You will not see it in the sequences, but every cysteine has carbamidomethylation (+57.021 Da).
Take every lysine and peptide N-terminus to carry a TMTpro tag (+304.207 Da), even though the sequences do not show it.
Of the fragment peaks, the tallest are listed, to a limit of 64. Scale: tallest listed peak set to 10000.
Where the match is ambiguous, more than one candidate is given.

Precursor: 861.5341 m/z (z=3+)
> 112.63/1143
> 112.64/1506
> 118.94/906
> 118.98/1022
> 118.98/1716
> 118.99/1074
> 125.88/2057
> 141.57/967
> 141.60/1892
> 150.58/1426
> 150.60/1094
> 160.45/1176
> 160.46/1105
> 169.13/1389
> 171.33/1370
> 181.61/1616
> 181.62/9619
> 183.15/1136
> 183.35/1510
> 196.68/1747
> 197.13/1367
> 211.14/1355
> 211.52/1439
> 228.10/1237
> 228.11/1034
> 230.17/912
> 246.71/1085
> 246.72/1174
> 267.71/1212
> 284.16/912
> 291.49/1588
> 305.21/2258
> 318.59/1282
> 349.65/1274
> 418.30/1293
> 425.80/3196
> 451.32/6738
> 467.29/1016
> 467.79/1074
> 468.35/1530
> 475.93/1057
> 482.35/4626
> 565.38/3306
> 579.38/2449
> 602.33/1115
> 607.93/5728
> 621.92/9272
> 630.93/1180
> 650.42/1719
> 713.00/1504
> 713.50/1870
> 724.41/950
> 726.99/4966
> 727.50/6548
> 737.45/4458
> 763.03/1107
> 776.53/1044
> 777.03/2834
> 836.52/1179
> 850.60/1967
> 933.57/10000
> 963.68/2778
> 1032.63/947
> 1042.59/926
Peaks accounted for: 451.32 -> y1; 579.38 -> y2; 650.42 -> y3; 737.45 -> y4; 836.52 -> y5; 933.57 -> y6; 467.29 -> y6^2+; 1032.63 -> y7; 418.30 -> b1; 850.60 -> b2; 425.80 -> b2^2+; 963.68 -> b3; 482.35 -> b3^2+; 565.38 -> b5-H3PO4^2+; 621.92 -> b6-H3PO4^2+; 726.99 -> b8-H3PO4^2+; 776.53 -> b9-H3PO4^2+; 169.13 -> int(VP-CO); 183.15 -> int(LP-CO); 197.13 -> int(VP); 211.14 -> int(LP); 284.16 -> int(PVS); 305.21 -> tag ion; 467.79 -> y6^2+ iso1; 727.50 -> b8-H3PO4^2+ iso1
Proposed peptides:
1. LKLPS[+79.9663]IPLVPVSAQK | firm, 99%
Error: +0.4 ppm; Matched intensity: 54%; Bond coverage: 10 of 14; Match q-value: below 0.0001; Source protein: Mitochondrial import receptor subunit TOM34 (TOMM34, Q15785); Protein's organism: Homo sapiens; Order not shown by the fragments: P4-L8

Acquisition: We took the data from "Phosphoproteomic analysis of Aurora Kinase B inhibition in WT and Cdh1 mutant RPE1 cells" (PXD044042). The material is from Homo sapiens. Recorded for this sample: strain: RPE1; material: cells; tmt mix: wild type and Cdh1 mutant, barasertib and untreated. Digestion protease: trypsin. Fragmentation by HCD; spectra measured on Orbitrap Eclipse.